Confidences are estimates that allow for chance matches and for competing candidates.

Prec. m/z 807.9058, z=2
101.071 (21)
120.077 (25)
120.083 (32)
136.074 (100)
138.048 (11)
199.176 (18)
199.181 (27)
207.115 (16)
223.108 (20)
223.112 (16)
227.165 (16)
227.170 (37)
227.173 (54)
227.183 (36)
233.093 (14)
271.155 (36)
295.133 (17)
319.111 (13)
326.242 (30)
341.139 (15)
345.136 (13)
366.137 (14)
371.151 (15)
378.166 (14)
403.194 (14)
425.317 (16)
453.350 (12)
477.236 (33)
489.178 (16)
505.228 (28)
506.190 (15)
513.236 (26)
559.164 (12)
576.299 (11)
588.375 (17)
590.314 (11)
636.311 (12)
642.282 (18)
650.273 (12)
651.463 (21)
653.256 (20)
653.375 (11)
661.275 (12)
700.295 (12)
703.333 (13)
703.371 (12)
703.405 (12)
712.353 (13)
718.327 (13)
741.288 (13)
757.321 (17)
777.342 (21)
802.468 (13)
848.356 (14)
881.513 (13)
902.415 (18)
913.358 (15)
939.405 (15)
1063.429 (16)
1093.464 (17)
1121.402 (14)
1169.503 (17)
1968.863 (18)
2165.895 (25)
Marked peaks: 227.173 = b2+ +II | 326.242 = b3+ +V | 425.317 = b4+ +V | 588.375 = b5+ +Y | 703.405 = b6+ +D | 802.468 = b7+ +V | 199.181 = a2+ | 378.166 = internal VYD | 477.236 = internal VVYD | 101.071 = imm. Q | 136.074 = imm. Y
Match: IIVVYDVTDQESYA (fairly high, 90%)
Modifications: none | Calculated mass: 1613.7825 Da | Explained intensity: 27% | Protein: Ras-related protein Rab-1B (RAB1B, Q9H0U4) | Location: 84-97 | Protein's organism: Homo sapiens | Precursor neutral mass: 1613.797 Da | Residues whose order the peaks leave open: T8-A14

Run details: Source species: Homo sapiens. Conditions of this sample: run type: fraction series; strain: IHW09061; material: HLA-homozygous B lymphoblastoid cells; medium: RPMI with 15% fetal bovine serum and sodium pyruvate; extract: HLA-DQ-bound peptides (SPVL3 antibody affinity eluate); fraction: RP-HPLC fraction 23. These peptides were analyzed without prior protease digestion. Acquisition instrument: TripleTOF 5600.